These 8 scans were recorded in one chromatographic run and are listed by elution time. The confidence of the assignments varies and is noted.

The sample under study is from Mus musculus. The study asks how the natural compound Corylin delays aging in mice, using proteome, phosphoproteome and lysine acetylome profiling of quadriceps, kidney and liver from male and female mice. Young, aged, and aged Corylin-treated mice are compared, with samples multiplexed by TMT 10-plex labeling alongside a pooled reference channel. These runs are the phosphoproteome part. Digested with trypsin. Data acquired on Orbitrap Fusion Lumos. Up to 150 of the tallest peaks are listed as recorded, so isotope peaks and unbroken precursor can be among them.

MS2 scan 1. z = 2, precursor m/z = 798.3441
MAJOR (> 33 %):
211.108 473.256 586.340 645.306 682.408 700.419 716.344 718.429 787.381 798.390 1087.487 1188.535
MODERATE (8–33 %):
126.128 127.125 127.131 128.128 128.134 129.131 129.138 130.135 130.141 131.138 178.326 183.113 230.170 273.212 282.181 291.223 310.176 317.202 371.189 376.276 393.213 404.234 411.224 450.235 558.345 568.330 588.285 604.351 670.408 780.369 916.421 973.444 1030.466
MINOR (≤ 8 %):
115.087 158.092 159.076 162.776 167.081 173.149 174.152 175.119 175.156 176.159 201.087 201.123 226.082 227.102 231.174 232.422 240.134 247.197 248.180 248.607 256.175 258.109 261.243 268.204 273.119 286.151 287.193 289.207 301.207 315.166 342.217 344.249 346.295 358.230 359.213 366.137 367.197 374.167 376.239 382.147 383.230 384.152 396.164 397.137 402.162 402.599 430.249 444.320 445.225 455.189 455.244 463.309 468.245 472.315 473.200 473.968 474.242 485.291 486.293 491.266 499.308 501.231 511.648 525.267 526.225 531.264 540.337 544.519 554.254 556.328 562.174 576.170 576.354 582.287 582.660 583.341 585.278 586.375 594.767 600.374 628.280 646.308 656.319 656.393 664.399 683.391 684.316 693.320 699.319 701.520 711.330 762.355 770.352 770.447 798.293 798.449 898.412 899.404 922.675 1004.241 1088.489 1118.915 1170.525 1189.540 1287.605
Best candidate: (ac)-S(ph)VVTGGGEAAGGGGGGGAR
Certainty: firm, 99%
Calculated monoisotopic mass: 1594.6737 Da; Mass error: -0.0 ppm; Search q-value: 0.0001; Protein: Protein phosphatase 1 regulatory subunit 14C (Ppp1r14c, Q8R4S0)
Ion assignments: 126.128 reporter ion, 127.125 reporter ion, 127.131 reporter ion, 128.128 reporter ion, 128.134 reporter ion, 129.131 reporter ion, 129.138 reporter ion, 130.135 reporter ion, 130.141 reporter ion, 131.138 reporter ion, 158.092 y(1)-NH3+, 175.119 y(1)+, 211.108 b(2)-H3PO4+, 258.109 internal GEA, 273.119 internal TGGG, 286.151 y(3)-NH3+, 310.176 b(3)-H3PO4+, 315.166 internal VTGG, 411.224 b(4)-H3PO4+, 468.245 b(5)-H3PO4+, 474.242 y(6)+, 525.267 b(6)-H3PO4+, 531.264 y(7)+, 582.287 b(7)-H3PO4+, 588.285 y(8)+, 594.767 y(16)++, 628.280 y(9)-NH3+, 645.306 y(9)+, 646.308 y(9)+ 13C, 699.319 y(10)-NH3+, 711.330 b(8)-H3PO4+, 716.344 y(10)+, 770.352 y(11)-NH3+, 787.381 y(11)+, 898.412 y(12)-H2O+, 899.404 y(12)-NH3+, 916.421 y(12)+, 973.444 y(13)+, 1030.466 y(14)+, 1087.487 y(15)+, 1088.489 y(15)+ 13C, 1170.525 y(16)-H2O+, 1188.535 y(16)+, 1189.540 y(16)+ 13C, 1287.605 y(17)+

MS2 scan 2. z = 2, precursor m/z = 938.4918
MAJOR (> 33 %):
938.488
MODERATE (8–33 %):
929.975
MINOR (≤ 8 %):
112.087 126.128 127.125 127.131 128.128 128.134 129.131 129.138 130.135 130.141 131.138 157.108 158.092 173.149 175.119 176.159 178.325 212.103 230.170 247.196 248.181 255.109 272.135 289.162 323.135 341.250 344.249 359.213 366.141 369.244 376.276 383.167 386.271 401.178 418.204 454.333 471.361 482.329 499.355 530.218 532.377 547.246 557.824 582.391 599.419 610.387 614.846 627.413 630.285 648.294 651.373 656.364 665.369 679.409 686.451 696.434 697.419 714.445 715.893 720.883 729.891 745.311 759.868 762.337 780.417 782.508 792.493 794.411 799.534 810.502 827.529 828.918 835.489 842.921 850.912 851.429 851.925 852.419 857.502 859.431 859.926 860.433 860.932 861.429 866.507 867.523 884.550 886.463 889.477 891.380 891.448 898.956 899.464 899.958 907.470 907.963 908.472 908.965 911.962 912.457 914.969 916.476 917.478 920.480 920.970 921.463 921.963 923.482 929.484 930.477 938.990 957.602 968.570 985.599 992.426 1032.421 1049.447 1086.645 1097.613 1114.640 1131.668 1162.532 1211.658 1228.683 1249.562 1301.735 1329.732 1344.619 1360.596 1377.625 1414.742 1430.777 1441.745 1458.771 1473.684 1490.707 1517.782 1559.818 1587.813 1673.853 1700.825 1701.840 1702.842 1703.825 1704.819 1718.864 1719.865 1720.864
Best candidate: (tmt)-RLQSIGTENTEENR
Certainty: firm, 99%
Calculated monoisotopic mass: 1874.9649 Da; Mass error: +2.2 ppm; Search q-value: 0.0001
Ion assignments: 112.087 imm. R-NH3, 126.128 reporter ion, 127.125 reporter ion, 127.131 reporter ion, 128.128 reporter ion, 128.134 reporter ion, 129.131 reporter ion, 129.138 reporter ion, 130.135 reporter ion, 130.141 reporter ion, 131.138 reporter ion, 157.108 y(1)-H2O+, 158.092 y(1)-NH3+, 175.119 y(1)+, 230.170 tag ion, 272.135 y(2)-NH3+, 289.162 y(2)+, 386.271 b(1)+, 401.178 y(3)-NH3+, 418.204 y(3)+, 471.361 a(2)+, 482.329 b(2)-NH3+, 499.355 b(2)+, 530.218 y(4)-NH3+, 547.246 y(4)+, 557.824 b(8)++, 599.419 a(3)+, 610.387 b(3)-NH3+, 614.846 b(9)++, 627.413 b(3)+, 630.285 y(5)-H2O+, 648.294 y(5)+, 656.364 b(10)-H2O++, 665.369 b(10)++, 686.451 a(4)+, 696.434 b(4)-H2O+, 697.419 b(4)-NH3+, 714.445 b(4)+, 720.883 b(11)-H2O++, 729.891 b(11)++, 745.311 y(6)-NH3+, 762.337 y(6)+, 794.411 b(12)++, 799.534 a(5)+, 810.502 b(5)-NH3+, 827.529 b(5)+, 842.921 b(13)-NH3++, 851.429 b(13)++, 851.925 b(13)++ 13C, 852.419 b(13)++ 13C2, 867.523 b(6)-NH3+, 884.550 b(6)+, 891.380 y(7)+, 929.484 precursor-H2O++, 929.975 precursor-NH3++, 930.477 precursor-NH3++ 13C, 938.488 precursor++, 938.990 precursor++ 13C, 957.602 a(7)+, 968.570 b(7)-NH3+, 985.599 b(7)+, 992.426 y(8)+, 1032.421 y(9)-NH3+, 1049.447 y(9)+, 1086.645 a(8)+, 1097.613 b(8)-NH3+, 1114.640 b(8)+, 1162.532 y(10)+, 1211.658 b(9)-NH3+, 1228.683 b(9)+, 1249.562 y(11)+, 1301.735 a(10)+, 1329.732 b(10)+, 1360.596 y(12)-NH3+, 1377.625 y(12)+, 1430.777 a(11)+, 1441.745 b(11)-NH3+, 1458.771 b(11)+, 1473.684 y(13)-NH3+, 1490.707 y(13)+, 1559.818 a(12)+, 1587.813 b(12)+

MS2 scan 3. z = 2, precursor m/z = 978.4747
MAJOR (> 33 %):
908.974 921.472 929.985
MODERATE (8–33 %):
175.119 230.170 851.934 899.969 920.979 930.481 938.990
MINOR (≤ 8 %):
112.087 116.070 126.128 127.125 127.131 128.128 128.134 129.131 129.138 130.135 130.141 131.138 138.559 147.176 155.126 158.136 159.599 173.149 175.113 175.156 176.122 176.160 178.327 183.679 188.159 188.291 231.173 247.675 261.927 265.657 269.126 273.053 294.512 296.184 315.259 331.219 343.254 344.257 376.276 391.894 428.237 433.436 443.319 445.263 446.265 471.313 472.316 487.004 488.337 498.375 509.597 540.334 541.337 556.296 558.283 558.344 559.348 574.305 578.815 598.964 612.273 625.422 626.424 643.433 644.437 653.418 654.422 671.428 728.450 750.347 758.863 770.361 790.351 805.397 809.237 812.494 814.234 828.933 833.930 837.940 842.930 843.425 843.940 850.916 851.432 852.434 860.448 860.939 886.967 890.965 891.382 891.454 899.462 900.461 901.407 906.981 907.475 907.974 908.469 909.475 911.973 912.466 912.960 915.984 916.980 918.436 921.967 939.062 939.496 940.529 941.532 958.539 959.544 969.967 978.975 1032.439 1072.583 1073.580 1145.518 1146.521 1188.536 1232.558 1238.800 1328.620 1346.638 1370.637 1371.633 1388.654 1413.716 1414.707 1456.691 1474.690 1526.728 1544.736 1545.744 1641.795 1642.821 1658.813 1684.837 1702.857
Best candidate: (tmt)-LQSIGTENT(ph)EENRR
Certainty: good, 95%
Calculated monoisotopic mass: 1954.9312 Da; Mass error: +1.8 ppm; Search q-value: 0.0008
Ion assignments: 112.087 imm. R-NH3, 126.128 reporter ion, 127.125 reporter ion, 127.131 reporter ion, 128.128 reporter ion, 128.134 reporter ion, 129.131 reporter ion, 129.138 reporter ion, 130.135 reporter ion, 130.141 reporter ion, 131.138 reporter ion, 175.119 y(1)+, 176.122 y(1)+ 13C, 230.170 tag ion, 231.173 tag ion 13C, 315.259 a(1)+, 331.219 y(2)+, 343.254 b(1)+, 344.257 b(1)+ 13C, 428.237 y(3)-NH3+, 443.319 a(2)+, 445.263 y(3)+, 446.265 y(3)+ 13C, 471.313 b(2)+, 472.316 b(2)+ 13C, 540.334 b(3)-H2O+, 541.337 b(3)-H2O+ 13C, 556.296 y(4)-H2O+, 558.344 b(3)+, 559.348 b(3)+ 13C, 574.305 y(4)+, 643.433 a(4)+, 644.437 a(4)+ 13C, 653.418 b(4)-H2O+, 654.422 b(4)-H2O+ 13C, 671.428 b(4)+, 728.450 b(5)+, 940.529 b(7)-H2O+, 941.532 b(7)-H2O+ 13C, 958.539 b(7)+, 959.544 b(7)+ 13C, 969.967 precursor-NH3++, 1072.583 b(8)+, 1073.580 b(8)+ 13C, 1413.716 b(11)-H3PO4+

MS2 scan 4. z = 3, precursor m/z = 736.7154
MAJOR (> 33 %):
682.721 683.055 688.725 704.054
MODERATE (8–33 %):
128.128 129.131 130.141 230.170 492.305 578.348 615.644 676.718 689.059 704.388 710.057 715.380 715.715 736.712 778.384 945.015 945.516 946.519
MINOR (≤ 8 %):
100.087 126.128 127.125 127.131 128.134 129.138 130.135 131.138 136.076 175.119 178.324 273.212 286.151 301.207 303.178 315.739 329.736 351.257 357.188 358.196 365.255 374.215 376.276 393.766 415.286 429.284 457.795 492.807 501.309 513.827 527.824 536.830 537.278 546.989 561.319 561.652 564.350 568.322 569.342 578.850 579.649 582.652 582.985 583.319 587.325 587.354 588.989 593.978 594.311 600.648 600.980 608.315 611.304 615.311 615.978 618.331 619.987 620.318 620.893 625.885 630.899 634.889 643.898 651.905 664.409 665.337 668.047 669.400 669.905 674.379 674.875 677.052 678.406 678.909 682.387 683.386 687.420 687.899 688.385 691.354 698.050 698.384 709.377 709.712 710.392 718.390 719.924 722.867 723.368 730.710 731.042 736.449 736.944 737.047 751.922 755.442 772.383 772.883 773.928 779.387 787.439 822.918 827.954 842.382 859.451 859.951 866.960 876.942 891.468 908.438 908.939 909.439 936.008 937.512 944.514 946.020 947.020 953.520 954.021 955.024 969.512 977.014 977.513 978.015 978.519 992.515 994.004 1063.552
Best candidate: (tmt)-AK(tmt)AGAGS(ph)ATLSM(ox)AYAGAR
Certainty: fair, 75%
Competing matches: (tmt)-AK(tmt)AGAGSAT(ph)LSM(ox)AYAGAR (speculative, 20%)
These differ only in where the modification sits.
Protein: Malate dehydrogenase, mitochondrial (Mdh2, P08249)
Ion assignments for the leading candidate: 126.128 reporter ion, 127.125 reporter ion, 127.131 reporter ion, 128.128 reporter ion, 128.134 reporter ion, 129.131 reporter ion, 129.138 reporter ion, 130.135 reporter ion, 130.141 reporter ion, 131.138 reporter ion, 136.076 imm. Y, 175.119 y(1)+, 230.170 tag ion, 273.212 a(1)+, 286.151 y(3)-NH3+, 301.207 b(1)+, 303.178 y(3)+, 329.736 b(2)++, 357.188 y(4)-NH3+, 365.255 b(3)++, 374.215 y(4)+, 393.766 b(4)++, 429.284 b(5)++, 457.795 b(6)++, 492.305 b(7)-H3PO4++, 492.807 b(7)-H3PO4++ 13C, 527.824 b(8)-H3PO4++, 537.278 y(5)+, 578.348 b(9)-H3PO4++, 578.850 b(9)-H3PO4++ 13C, 608.315 y(6)+, 618.331 b(9)-H2O++, 634.889 b(10)-H3PO4++, 678.406 b(11)-H3PO4++, 678.909 b(11)-H3PO4++ 13C, 691.354 y(7)-CH4SO+, 704.054 precursor-H3PO4+++, 704.388 precursor-H3PO4+++ 13C, 715.380 precursor-CH4SO+++, 715.715 precursor-CH4SO+++ 13C, 718.390 b(11)-H2O++, 730.710 precursor-H2O+++, 731.042 precursor-H2O+++ 13C, 736.712 precursor+++, 737.047 precursor+++ 13C, 751.922 b(12)-H3PO4++, 778.384 y(8)-CH4SO+, 779.387 y(8)-CH4SO+ 13C, 787.439 b(13)-H3PO4++, 842.382 y(8)+, 891.468 y(9)-CH4SO+, 992.515 y(10)-CH4SO+, 1063.552 y(11)-CH4SO+

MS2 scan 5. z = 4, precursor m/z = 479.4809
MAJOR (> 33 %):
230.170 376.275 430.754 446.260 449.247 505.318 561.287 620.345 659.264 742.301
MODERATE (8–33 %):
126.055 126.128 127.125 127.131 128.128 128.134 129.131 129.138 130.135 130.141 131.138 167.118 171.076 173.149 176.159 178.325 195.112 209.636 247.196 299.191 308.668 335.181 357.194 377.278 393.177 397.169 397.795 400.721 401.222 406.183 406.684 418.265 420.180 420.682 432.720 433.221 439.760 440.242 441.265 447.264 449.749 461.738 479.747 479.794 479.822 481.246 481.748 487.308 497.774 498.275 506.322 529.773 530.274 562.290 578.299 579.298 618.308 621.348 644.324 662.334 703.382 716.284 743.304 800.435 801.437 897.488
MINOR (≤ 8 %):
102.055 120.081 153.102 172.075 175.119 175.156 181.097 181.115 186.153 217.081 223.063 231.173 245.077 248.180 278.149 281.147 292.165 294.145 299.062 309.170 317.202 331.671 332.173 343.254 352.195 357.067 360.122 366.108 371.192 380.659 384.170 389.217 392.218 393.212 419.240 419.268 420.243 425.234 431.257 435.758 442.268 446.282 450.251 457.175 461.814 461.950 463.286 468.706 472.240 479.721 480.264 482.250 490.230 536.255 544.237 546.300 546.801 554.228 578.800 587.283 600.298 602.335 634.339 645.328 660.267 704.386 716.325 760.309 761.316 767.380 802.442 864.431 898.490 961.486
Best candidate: (tmt)-S(ph)FDTPPPPM(ox)DEK(tmt)
Certainty: firm, 99%
Calculated monoisotopic mass: 1913.8888 Da; Mass error: +3.0 ppm; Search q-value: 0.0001; Protein: Phosphoglycerate mutase 2 (Pgam2, O70250)
Ion assignments: 102.055 imm. E, 120.081 imm. F, 126.128 reporter ion, 127.125 reporter ion, 127.131 reporter ion, 128.128 reporter ion, 128.134 reporter ion, 129.131 reporter ion, 129.138 reporter ion, 130.135 reporter ion, 130.141 reporter ion, 131.138 reporter ion, 230.170 tag ion, 231.173 tag ion 13C, 292.165 internal PPP, 360.122 internal PM(ox)D, 376.275 y(1)+, 377.278 y(1)+ 13C, 389.217 internal PPPP, 393.212 internal TPPP, 397.169 b(1)+, 400.721 y(5)-CH4SO++, 401.222 y(5)-CH4SO++ 13C, 432.720 y(5)++, 433.221 y(5)++ 13C, 446.260 b(2)-H3PO4+, 447.264 b(2)-H3PO4+ 13C, 449.247 y(6)-CH4SO++, 449.749 y(6)-CH4SO++ 13C, 450.251 y(6)-CH4SO++ 13C2, 457.175 internal PPM(ox)D, 472.240 y(6)-H2O++, 481.246 y(6)++, 481.748 y(6)++ 13C, 482.250 y(6)++ 13C2, 487.308 y(2)-H2O+, 497.774 y(7)-CH4SO++, 498.275 y(7)-CH4SO++ 13C, 505.318 y(2)+, 506.322 y(2)+ 13C, 529.773 y(7)++, 530.274 y(7)++ 13C, 536.255 internal PPPPM(ox), 544.237 b(2)+, 546.300 y(8)-CH4SO++, 546.801 y(8)-CH4SO++ 13C, 554.228 internal PPPM(ox)D, 561.287 b(3)-H3PO4+, 562.290 b(3)-H3PO4+ 13C, 578.299 y(8)++, 578.800 y(8)++ 13C, 602.335 y(3)-H2O+, 620.345 y(3)+, 621.348 y(3)+ 13C, 659.264 b(3)+, 660.267 b(3)+ 13C, 662.334 b(4)-H3PO4+, 703.382 y(4)-CH4SO+, 704.386 y(4)-CH4SO+ 13C, 742.301 b(4)-H2O+, 743.304 b(4)-H2O+ 13C, 760.309 b(4)+, 761.316 b(4)+ 13C, 767.380 y(4)+, 800.435 y(5)-CH4SO+, 801.437 y(5)-CH4SO+ 13C, 802.442 y(5)-CH4SO+ 13C2, 864.431 y(5)+, 897.488 y(6)-CH4SO+, 898.490 y(6)-CH4SO+ 13C, 961.486 y(6)+

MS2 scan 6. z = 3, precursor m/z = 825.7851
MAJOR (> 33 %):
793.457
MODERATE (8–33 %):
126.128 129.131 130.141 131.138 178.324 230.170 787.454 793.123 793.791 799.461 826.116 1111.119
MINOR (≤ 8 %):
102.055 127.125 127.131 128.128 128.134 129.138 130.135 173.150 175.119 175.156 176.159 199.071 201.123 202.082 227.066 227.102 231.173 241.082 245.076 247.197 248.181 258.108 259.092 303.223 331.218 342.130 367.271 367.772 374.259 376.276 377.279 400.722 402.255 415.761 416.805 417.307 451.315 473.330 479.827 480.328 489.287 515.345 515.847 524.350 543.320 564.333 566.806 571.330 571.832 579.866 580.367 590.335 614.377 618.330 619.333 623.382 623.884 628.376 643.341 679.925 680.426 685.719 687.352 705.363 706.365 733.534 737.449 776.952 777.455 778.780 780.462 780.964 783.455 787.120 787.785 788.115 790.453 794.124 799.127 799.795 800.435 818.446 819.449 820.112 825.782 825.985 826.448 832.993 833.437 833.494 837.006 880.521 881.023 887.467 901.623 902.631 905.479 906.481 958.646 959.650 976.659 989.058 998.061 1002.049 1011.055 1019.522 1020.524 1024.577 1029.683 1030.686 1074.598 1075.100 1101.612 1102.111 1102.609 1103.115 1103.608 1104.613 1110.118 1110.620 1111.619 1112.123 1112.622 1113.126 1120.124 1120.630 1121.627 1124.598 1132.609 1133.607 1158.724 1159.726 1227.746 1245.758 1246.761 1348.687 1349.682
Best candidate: (tmt)-TASESISNLSEAGS(ph)VK(tmt)K(tmt)
Certainty: firm, 99%
Calculated monoisotopic mass: 2474.3238 Da; Mass error: +3.9 ppm; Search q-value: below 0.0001; Protein: CAP-Gly domain-containing linker protein 1 (Clip1, Q922J3)
Ion assignments: 102.055 imm. E, 126.128 reporter ion, 127.125 reporter ion, 127.131 reporter ion, 128.128 reporter ion, 128.134 reporter ion, 129.131 reporter ion, 129.138 reporter ion, 130.135 reporter ion, 130.141 reporter ion, 131.138 reporter ion, 230.170 tag ion, 231.173 tag ion 13C, 258.108 internal EAG, 303.223 a(1)+, 331.218 b(1)+, 367.271 y(2)++, 367.772 y(2)++ 13C, 374.259 a(2)+, 376.276 y(1)+, 377.279 y(1)+ 13C, 402.255 b(2)+, 416.805 y(3)++, 417.307 y(3)++ 13C, 451.315 y(4)-H3PO4++, 479.827 y(5)-H3PO4++, 480.328 y(5)-H3PO4++ 13C, 489.287 b(3)+, 515.345 y(6)-H3PO4++, 515.847 y(6)-H3PO4++ 13C, 564.333 y(6)++, 579.866 y(7)-H3PO4++, 590.335 a(4)+, 618.330 b(4)+, 619.333 b(4)+ 13C, 623.382 y(8)-H3PO4++, 623.884 y(8)-H3PO4++ 13C, 679.925 y(9)-H3PO4++, 687.352 b(5)-H2O+, 705.363 b(5)+, 706.365 b(5)+ 13C, 733.534 y(2)+, 780.462 y(11)-H3PO4++, 780.964 y(11)-H3PO4++ 13C, 790.453 a(6)+, 793.123 precursor-H3PO4+++, 800.435 b(6)-H2O+, 818.446 b(6)+, 819.449 b(6)+ 13C, 820.112 precursor-NH3+++, 825.782 precursor+++, 837.006 y(12)-H3PO4++, 880.521 y(13)-H3PO4++, 881.023 y(13)-H3PO4++ 13C, 887.467 b(7)-H2O+, 901.623 y(4)-H3PO4+, 902.631 y(4)-H3PO4+ 13C, 905.479 b(7)+, 906.481 b(7)+ 13C, 958.646 y(5)-H3PO4+, 959.650 y(5)-H3PO4+ 13C, 1019.522 b(8)+, 1020.524 b(8)+ 13C, 1029.683 y(6)-H3PO4+, 1030.686 y(6)-H3PO4+ 13C, 1104.613 a(9)+, 1132.609 b(9)+, 1133.607 b(9)+ 13C, 1158.724 y(7)-H3PO4+, 1159.726 y(7)-H3PO4+ 13C, 1245.758 y(8)-H3PO4+, 1246.761 y(8)-H3PO4+ 13C, 1348.687 b(11)+, 1349.682 b(11)+ 13C

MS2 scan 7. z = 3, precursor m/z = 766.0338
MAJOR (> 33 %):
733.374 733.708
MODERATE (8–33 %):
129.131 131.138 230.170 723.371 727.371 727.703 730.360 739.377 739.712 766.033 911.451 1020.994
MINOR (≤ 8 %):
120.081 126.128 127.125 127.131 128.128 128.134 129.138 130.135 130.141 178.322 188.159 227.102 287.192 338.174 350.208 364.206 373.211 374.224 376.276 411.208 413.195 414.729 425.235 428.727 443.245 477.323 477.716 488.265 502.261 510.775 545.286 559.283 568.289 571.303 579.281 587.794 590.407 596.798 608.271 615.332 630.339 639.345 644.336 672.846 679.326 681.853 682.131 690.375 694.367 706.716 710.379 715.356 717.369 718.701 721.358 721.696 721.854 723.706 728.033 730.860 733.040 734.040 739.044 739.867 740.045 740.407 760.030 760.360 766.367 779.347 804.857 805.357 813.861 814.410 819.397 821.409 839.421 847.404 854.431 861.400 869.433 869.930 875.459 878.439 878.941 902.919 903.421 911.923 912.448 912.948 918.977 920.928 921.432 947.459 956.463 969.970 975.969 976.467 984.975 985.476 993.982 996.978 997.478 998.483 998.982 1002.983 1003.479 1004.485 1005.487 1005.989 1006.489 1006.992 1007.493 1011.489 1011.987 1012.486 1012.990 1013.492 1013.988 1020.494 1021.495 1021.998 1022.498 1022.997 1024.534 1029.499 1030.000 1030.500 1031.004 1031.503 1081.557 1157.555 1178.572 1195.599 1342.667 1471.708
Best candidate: (tmt)-GSS(ph)QREFNGLGDC(mmts)LTK(tmt)
Certainty: fair, 65%
Competing matches: (tmt)-GS(ph)SQREFNGLGDC(mmts)LTK(tmt) (speculative, 30%)
These differ only in where the modification sits.
Protein: ADP/ATP translocase 1 (Slc25a4, P48962)
Ion assignments for the leading candidate: 120.081 imm. F, 126.128 reporter ion, 127.125 reporter ion, 127.131 reporter ion, 128.128 reporter ion, 128.134 reporter ion, 129.131 reporter ion, 129.138 reporter ion, 130.135 reporter ion, 130.141 reporter ion, 131.138 reporter ion, 230.170 tag ion, 287.192 b(1)+, 364.206 b(5)-H3PO4++, 374.224 b(2)+, 376.276 y(1)+, 413.195 b(5)++, 428.727 b(6)-H3PO4++, 443.245 b(3)-H3PO4+, 477.323 y(2)+, 477.716 b(6)++, 502.261 b(7)-H3PO4++, 559.283 b(8)-H3PO4++, 571.303 b(4)-H3PO4+, 587.794 b(9)-H3PO4++, 590.407 y(3)+, 608.271 b(8)++, 644.336 b(10)-H3PO4++, 672.846 b(11)-H3PO4++, 730.360 b(12)-H3PO4++, 730.860 b(12)-H3PO4++ 13C, 733.374 precursor-H3PO4+++, 733.708 precursor-H3PO4+++ 13C, 734.040 precursor-H3PO4+++ 13C2, 760.030 precursor-H2O+++, 760.360 precursor-H2O+++ 13C, 766.033 precursor+++, 766.367 precursor+++ 13C, 779.347 b(12)++, 804.857 b(13)-H3PO4++, 805.357 b(13)-H3PO4++ 13C, 814.410 y(12)++, 854.431 y(5)+, 861.400 b(14)-H3PO4++, 869.433 y(13)-H2O++, 869.930 y(13)-H2O++ 13C, 878.439 y(13)++, 878.941 y(13)++ 13C, 911.451 y(6)+, 911.923 b(15)-H3PO4++, 912.448 y(6)+ 13C, 956.463 y(15)-H3PO4++, 1024.534 y(7)+, 1081.557 y(8)+, 1178.572 y(9)-NH3+, 1195.599 y(9)+, 1342.667 y(10)+, 1471.708 y(11)+

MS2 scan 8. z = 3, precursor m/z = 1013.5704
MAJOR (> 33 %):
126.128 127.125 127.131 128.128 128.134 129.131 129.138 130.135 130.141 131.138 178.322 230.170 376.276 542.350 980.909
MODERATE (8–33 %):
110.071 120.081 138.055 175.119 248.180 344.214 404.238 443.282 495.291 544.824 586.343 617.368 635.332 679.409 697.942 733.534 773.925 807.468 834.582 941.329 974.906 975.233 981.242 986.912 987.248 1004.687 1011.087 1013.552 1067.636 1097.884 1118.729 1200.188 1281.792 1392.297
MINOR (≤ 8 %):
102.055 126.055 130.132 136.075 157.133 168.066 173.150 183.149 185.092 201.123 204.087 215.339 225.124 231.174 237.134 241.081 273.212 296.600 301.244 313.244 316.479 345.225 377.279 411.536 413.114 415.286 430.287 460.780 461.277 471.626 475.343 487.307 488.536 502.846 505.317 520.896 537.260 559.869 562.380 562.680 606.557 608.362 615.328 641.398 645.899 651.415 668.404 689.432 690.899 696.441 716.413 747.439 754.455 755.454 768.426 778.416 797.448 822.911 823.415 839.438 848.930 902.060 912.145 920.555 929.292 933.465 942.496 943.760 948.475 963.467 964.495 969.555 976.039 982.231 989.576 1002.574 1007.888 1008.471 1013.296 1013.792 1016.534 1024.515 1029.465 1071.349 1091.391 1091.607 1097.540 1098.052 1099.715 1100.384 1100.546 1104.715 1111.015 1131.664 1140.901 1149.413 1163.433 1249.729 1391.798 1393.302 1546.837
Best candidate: (tmt)-NVVHQLS(ph)VTLEDLYNGITK(tmt)K(tmt)
Certainty: firm, 99%
Calculated monoisotopic mass: 3037.6822 Da; Mass error: +2.4 ppm; Protein: DnaJ homolog subfamily A member 4 (Dnaja4, Q9JMC3)
Ion assignments: 102.055 imm. E, 110.071 imm. H, 126.128 reporter ion, 127.125 reporter ion, 127.131 reporter ion, 128.128 reporter ion, 128.134 reporter ion, 129.131 reporter ion, 129.138 reporter ion, 130.132 reporter ion, 130.135 reporter ion, 130.141 reporter ion, 131.138 reporter ion, 136.075 imm. Y, 201.123 internal VT, 230.170 tag ion, 231.174 tag ion 13C, 237.134 internal VH, 344.214 b(1)+, 376.276 y(1)+, 377.279 y(1)+ 13C, 404.238 b(5)++, 415.286 a(2)+, 443.282 b(2)+, 460.780 b(6)++, 461.277 b(6)++ 13C, 495.291 b(7)-H3PO4++, 502.846 y(5)++, 542.350 b(3)+, 544.824 b(8)-H3PO4++, 559.869 y(6)++, 635.332 b(9)-H2O++, 641.398 y(7)++, 651.415 a(4)+, 679.409 b(4)+, 689.432 y(8)-NH3++, 697.942 y(8)++, 716.413 b(11)-H3PO4++, 733.534 y(2)+, 755.454 y(9)++, 773.925 b(12)-H3PO4++, 807.468 b(5)+, 822.911 b(12)++, 823.415 b(12)++ 13C, 834.582 y(3)+, 920.555 b(6)+, 980.909 precursor-H3PO4+++, 981.242 precursor-H3PO4+++ 13C, 989.576 b(7)-H3PO4+, 1004.687 y(5)+, 1007.888 precursor-NH3+++, 1011.087 y(14)-H3PO4++, 1067.636 y(15)-H3PO4++, 1118.729 y(6)+, 1131.664 y(16)-H3PO4++, 1200.188 y(17)-H3PO4++, 1249.729 y(18)-H3PO4++, 1281.792 y(7)+, 1546.837 b(12)-H3PO4+